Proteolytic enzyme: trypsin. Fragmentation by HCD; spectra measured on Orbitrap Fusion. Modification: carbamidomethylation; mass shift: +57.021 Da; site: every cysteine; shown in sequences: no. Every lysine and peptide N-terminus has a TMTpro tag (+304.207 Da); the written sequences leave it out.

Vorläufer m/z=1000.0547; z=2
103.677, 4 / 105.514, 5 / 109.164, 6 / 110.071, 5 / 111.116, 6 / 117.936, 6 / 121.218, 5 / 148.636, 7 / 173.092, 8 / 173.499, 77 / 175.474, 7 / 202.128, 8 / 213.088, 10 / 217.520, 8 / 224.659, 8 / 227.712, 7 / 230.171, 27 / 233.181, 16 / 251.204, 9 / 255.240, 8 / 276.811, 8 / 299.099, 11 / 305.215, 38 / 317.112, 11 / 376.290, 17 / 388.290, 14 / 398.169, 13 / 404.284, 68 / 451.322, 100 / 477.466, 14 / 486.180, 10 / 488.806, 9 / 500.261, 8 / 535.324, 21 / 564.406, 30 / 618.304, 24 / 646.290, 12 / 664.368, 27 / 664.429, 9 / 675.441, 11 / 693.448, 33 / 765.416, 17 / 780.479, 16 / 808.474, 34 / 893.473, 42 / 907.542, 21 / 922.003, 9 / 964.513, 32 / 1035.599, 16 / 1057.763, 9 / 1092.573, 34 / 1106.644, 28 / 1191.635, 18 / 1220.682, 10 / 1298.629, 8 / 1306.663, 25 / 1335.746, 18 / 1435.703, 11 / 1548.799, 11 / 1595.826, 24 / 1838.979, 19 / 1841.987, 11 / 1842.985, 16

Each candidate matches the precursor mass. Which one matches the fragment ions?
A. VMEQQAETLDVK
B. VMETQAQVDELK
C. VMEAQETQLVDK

The answer is B. Per candidate, the matched b and y ions number 7 for A, 20 for B and 7 for C.

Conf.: confident, 99%
Ion assignments: 305.215 = whole tag | 376.290 = a(1) | 404.284 = b(1) | 451.322 = y(1) | 535.324 = b(2) | 564.406 = y(2) | 664.368 = b(3) | 675.441 = y(3)-H2O | 693.448 = y(3) | 765.416 = b(4) | 808.474 = y(4) | 893.473 = b(5) | 907.542 = y(5) | 964.513 = b(6) | 1035.599 = y(6) | 1092.573 = b(7) | 1106.644 = y(7) | 1191.635 = b(8) | 1306.663 = b(9) | 1335.746 = y(9) | 1435.703 = b(10) | 1548.799 = b(11) | 1595.826 = y(11)